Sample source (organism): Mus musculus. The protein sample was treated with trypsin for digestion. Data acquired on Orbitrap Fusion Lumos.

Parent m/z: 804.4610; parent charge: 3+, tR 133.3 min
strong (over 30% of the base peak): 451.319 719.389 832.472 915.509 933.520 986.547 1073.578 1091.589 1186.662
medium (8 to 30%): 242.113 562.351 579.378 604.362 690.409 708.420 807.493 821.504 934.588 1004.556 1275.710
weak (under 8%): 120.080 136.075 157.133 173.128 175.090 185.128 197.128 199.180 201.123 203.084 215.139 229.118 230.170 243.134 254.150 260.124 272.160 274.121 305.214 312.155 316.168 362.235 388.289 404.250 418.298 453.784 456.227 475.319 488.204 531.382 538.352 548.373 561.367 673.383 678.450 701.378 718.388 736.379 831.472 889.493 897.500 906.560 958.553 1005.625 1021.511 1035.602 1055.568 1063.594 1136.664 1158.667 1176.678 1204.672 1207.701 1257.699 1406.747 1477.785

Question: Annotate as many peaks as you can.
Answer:
  451.32 y1+ +K(tmtpro)
  579.38 y2+ +Q
  708.42 y3+ +E
  821.50 y4+ +I
  934.59 y5+ +I
  1005.63 y6+ +A
  1136.66 y7+ +M
  1207.70 y8+ +A
  362.24 b1+ +(tmtpro)-G
  475.32 b2+ +L
  604.36 b3+ +E
  719.39 b4+ +D
  832.47 b5+ +I
  933.52 b6+ +T
  1004.56 b7+ +A
  1091.59 b8+ +S
  1204.67 b9+ +I
  1275.71 b10+ +A
  1406.75 b11+ +M
  1477.79 b12+ +A
  561.37 y2-H2O+
  562.35 y2-NH3+
  690.41 y3-H2O+
  701.38 b4-H2O+
  915.51 b6-H2O+
  986.55 b7-H2O+
  1073.58 b8-H2O+
  1186.66 b9-H2O+
  1257.70 b10-H2O+
  1063.59 a8+
  1176.68 a9+
  157.13 int IA-CO
  173.13 int SI-CO
  175.09 int AM-CO
  185.13 int IA
  197.13 int IT-H2O
  201.12 int SI
  203.08 int AM
  215.14 int IT
  229.12 int DI
  242.11 int TAS-H2O
  243.13 int LE
  254.15 int ASI-H2O
  260.12 int TAS
  272.16 int ASI
  274.12 int AMA
  316.17 int IAM
  305.21 tag ion

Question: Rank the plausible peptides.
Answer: {"(tmtpro)-GLEDITASIAMAIIEQK(tmtpro)": 0.99}

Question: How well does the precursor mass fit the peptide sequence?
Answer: Theory gives m/z 804.4619; the error is then -1.1 ppm.